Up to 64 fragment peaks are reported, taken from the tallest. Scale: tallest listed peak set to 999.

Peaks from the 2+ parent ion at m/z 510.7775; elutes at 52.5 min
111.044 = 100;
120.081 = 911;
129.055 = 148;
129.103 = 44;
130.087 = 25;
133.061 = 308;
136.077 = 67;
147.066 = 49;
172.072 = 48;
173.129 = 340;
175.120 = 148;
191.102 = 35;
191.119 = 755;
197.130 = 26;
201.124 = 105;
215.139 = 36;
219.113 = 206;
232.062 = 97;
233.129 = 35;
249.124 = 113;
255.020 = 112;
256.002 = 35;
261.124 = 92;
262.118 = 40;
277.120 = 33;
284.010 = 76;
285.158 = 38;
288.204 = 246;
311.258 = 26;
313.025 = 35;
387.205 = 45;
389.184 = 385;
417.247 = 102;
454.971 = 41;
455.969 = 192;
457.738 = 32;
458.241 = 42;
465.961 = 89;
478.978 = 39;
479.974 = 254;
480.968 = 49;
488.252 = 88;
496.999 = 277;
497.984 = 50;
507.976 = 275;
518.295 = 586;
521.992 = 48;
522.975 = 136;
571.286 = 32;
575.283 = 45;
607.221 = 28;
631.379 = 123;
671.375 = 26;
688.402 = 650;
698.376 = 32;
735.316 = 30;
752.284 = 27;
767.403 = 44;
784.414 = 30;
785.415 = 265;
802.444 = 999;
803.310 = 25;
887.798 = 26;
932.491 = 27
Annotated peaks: 175.120 y1 | 288.204 y2 | 417.247 y3 | 518.295 y4 | 631.379 y5 | 688.402 y6 | 802.444 y7 | 219.113 b2 | 671.375 y6-17 | 785.415 y7-17 | 932.491 y8-17 | 191.119 a2 | 172.072 int NG | 197.130 int LT-18 | 215.139 int LT | 262.118 int FN | 285.158 int NGL | 120.081 imm F
Peptide call: AFNGLTELR
Confidence: probable
From protein: Leucine-rich repeat-containing protein 15 (LRRC15, Q8TF66) | Position in protein: 336-344 | Neutral mass: 1019.540 Da

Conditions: Taxon: Homo sapiens. The fragments were produced by HCD.